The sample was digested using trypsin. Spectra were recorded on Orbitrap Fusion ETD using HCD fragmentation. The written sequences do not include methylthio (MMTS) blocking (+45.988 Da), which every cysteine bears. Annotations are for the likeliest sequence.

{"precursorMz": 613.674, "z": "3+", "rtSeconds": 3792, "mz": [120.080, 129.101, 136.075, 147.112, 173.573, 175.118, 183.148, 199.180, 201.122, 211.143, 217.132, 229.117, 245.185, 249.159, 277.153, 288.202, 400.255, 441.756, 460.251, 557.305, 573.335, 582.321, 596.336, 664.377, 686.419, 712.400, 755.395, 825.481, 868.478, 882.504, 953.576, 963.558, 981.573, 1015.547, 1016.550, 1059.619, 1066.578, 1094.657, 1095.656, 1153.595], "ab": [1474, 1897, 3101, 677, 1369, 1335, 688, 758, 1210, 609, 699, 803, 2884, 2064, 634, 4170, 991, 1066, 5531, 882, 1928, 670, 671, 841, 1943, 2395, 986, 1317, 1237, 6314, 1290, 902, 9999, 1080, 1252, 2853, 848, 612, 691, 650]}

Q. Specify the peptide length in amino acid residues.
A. Length: 15 residues.

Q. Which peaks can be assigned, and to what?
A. 136.08 immonium Y; 175.12 y1; 249.16 a2; 277.15 b2; 400.26 y7^2; 460.25 y4; 573.34 y5; 686.42 y6; 1059.62 y9; 1153.60 b9

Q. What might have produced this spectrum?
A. YLEM[+15.9949]VKPYILLPSTR [firm]

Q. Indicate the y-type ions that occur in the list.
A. y1, y4, y5, y6, y7 and y9.

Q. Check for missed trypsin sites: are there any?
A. The peptide contains none.